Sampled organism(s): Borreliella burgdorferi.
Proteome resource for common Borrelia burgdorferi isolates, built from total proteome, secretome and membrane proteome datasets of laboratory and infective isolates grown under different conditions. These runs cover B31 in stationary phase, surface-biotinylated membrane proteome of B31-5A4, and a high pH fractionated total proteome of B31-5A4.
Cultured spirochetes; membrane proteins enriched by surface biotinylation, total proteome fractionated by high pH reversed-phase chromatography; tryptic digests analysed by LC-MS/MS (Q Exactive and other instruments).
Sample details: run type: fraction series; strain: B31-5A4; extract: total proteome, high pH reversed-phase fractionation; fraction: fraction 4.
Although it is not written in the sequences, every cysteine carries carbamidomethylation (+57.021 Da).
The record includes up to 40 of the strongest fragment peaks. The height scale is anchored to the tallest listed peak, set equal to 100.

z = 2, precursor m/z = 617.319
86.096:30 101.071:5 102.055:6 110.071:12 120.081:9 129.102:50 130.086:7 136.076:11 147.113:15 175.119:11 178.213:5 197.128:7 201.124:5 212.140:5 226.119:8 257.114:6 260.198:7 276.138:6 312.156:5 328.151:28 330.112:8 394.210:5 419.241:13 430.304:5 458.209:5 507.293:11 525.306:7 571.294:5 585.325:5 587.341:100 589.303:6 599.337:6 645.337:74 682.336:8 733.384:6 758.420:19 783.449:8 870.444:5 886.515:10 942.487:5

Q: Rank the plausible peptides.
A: EAM[Oxidation]KIPEPFR
Confidence: almost certain, 99%
Close rivals: nothing close

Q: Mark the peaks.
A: 86.096 Imm-L/I, 102.055 a1, 120.081 Imm-F, 175.119 y1, 330.112 b3-18, 419.241 y3, 458.209 b4-18, 525.306 b5-64, 571.294 b5-18, 585.325 prec-64^2, 589.303 b5, 645.337 y5, 758.420 y6, 886.515 y7